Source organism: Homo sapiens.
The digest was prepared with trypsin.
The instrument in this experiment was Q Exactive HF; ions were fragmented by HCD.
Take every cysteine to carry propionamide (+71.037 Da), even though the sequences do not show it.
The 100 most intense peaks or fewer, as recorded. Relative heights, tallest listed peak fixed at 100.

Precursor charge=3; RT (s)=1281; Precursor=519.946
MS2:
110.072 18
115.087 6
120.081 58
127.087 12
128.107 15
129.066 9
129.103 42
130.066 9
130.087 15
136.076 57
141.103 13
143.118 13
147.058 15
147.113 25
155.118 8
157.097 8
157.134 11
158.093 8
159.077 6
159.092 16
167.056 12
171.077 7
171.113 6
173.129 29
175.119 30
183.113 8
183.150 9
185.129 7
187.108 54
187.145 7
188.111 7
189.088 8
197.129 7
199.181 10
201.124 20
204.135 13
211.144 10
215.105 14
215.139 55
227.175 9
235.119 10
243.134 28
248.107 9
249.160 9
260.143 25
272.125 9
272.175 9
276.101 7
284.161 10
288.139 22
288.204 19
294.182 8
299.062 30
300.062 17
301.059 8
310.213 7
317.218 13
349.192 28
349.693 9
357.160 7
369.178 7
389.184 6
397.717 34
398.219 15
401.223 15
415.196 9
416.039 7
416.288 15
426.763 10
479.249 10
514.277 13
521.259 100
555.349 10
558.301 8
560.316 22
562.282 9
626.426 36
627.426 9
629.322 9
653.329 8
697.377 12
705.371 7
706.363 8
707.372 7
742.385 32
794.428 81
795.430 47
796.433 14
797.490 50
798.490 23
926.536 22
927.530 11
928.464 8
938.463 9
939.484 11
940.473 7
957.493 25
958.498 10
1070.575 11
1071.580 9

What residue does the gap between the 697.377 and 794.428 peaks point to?
The residue matching the gap of 97.051 is proline (P), residue mass 97.053.

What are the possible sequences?
1. VTCLLYPHQVSAR 99%

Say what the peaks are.
| m/z | ion |
|---|---|
| 175.119 | y1 |
| 560.316 | y5 |
| 697.377 | y6 |
| 349.192 | y6++ |
| 794.428 | y7 |
| 397.717 | y7++ |
| 957.493 | y8 |
| 479.249 | y8++ |
| 1070.575 | y9 |
| 201.124 | b2 |
| 158.093 | y1-NH3 |
| 939.484 | y8-H2O |
| 940.473 | y8-NH3 |
| 183.113 | b2-H2O |
| 357.160 | b3-H2O |
| 173.129 | a2 |
| 389.184 | int TCL |
| 401.223 | int CLL |
| 110.072 | Imm-H |
| 136.076 | Imm-Y |
| 349.693 | y6++ iso1 |
| 398.219 | y7++ iso1 |
| 795.430 | y7 iso1 |
| 796.433 | y7 iso2 |
| 958.498 | y8 iso1 |
| 1071.580 | y9 iso1 |
Looks chimeric with: LEGNPIVLGK (2+, m/z 520.31): y1 147.113, y2 204.135, b2 243.134, y3 317.218, y4 416.288, y6 626.426, y8 797.490, y9 926.536